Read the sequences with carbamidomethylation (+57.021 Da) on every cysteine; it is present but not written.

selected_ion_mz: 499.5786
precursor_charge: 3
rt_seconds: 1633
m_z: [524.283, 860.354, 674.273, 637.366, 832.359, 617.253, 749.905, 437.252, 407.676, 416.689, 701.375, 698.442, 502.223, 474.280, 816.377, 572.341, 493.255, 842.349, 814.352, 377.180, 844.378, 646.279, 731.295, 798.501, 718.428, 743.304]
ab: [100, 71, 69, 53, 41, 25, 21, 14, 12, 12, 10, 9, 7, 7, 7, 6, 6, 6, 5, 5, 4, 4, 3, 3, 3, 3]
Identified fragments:
y3 437.252
y4 524.283
y5 637.366
b4 502.223
b5 617.253
b6 674.273
b7 860.354
b7-H2O 842.349
a6 646.279
a7 832.359
Likeliest peptide: RSEEDGWISVYR
Probability correct: 0.99
Lower-ranked matches: n/a
Calculated mass: 1495.7056 Da | Mass error: +5.6 ppm | Intensity explained: 77% | Cleavages seen: 6 of 11

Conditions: The biological source of the sample is Arabidopsis thaliana. Recorded for this sample: material: rosette leaf, StrepTactin affinity eluate. The sample was digested using trypsin. Instrument | Q Exactive.